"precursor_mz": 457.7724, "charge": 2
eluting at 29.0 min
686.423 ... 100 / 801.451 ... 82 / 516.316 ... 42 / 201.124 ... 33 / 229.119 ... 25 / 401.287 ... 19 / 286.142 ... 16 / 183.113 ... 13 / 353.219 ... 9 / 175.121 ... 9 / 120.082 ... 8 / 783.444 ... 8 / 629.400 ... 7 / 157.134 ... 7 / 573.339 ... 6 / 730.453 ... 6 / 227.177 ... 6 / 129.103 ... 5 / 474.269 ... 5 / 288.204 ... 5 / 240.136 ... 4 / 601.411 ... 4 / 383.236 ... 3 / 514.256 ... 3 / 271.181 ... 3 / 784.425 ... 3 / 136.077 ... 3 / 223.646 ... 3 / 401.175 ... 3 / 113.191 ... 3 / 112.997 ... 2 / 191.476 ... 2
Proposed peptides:
1. LDGLDILR (confidence 99%)
PTMs: none
Elemental formula: C40H71N11O13
Calculated monoisotopic mass: 913.5233 Da
Mass error: +7.6 ppm
Share of listed intensity explained: 81%
Backbone bonds with an ion: 7 of 7
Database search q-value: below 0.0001
Protein: Stage 0 sporulation protein A homolog (DEACI_0904, A0A8S0WEL8)
Protein positions: 58-65
Species: Acididesulfobacillus acetoxydans
Order not fixed by the main ion series: none
Interpreted peaks: y6 686.423; y7 801.451; y4 516.316; a2 201.124; b2 229.119; y3 401.287; b3 286.142; y1 175.121; y7-H2O 783.444; y5 629.400; internal-IL 227.177; y2 288.204; b5 514.256; y2-NH3 271.181; y7-NH3 784.425

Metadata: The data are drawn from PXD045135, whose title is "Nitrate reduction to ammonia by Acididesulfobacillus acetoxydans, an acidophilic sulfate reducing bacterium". organism=Acididesulfobacillus acetoxydans. Sample conditions: strain: DSM 29876; material: cells; medium: anoxic basal medium with glycerol and yeast extract; time: mid-exponential phase; treatment: nitrate as electron acceptor (20 mM nitrate). Protease for the digest: trypsin. Fragmentation: HCD; instrument: Orbitrap Exploris 480.